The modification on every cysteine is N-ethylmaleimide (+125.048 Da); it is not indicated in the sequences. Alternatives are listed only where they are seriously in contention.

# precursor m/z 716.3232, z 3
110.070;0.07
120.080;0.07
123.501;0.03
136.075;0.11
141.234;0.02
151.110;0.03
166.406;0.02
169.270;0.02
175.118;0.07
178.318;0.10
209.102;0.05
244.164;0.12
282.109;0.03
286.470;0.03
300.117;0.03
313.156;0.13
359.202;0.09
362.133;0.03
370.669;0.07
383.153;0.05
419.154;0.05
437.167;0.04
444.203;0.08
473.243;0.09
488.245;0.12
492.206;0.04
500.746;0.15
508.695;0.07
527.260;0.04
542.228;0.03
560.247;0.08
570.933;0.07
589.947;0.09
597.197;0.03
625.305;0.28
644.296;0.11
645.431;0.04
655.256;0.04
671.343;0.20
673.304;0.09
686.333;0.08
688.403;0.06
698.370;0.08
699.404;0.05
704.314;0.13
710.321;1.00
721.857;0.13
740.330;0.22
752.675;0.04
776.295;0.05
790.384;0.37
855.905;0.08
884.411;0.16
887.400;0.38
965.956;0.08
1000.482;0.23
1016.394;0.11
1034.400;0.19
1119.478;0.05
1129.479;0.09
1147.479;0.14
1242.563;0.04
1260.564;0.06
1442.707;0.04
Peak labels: 175.118 is y1; 359.202 is y3; 488.245 is y4; 625.305 is y5; 313.156 is y5++; 740.330 is y6; 370.669 is y6++; 887.400 is y7; 444.203 is y7++; 1000.482 is y8; 500.746 is y8++; 686.333 is y12++; 1442.707 is y13; 721.857 is y13++; 790.384 is y14++; 855.905 is y15++; 884.411 is y16++; 589.947 is y16+++; 965.956 is y17++; 644.296 is y17+++; 437.167 is b4; 776.295 is b7; 1034.400 is b10; 1147.479 is b11; 1260.564 is b12; 704.314 is b13++; 362.133 is b3-H2O; 419.154 is b4-H2O; 1016.394 is b10-H2O; 508.695 is b10-H2O++; 1129.479 is b11-H2O; 1242.563 is b12-H2O; 710.321 is parent-H2O+++; 209.102 is int HA; 110.070 is imm(H); 120.080 is imm(F); 136.075 is imm(Y)
Matches:
- ESYGMHASNGILFN[Deamidated]HESPR [99%]
Calculated mass: 2145.9538 Da; Precursor mass error: -2.8 ppm

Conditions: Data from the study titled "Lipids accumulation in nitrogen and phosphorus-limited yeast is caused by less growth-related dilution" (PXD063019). The study covers Yarrowia lipolytica and Rhodotorula toruloides. Conditions of this sample: strain: IFO0880; material: cells; method: label-free data-dependent acquisition, Orbitrap Fusion Lumos. Digested with trypsin. Fragmentation type: HCD.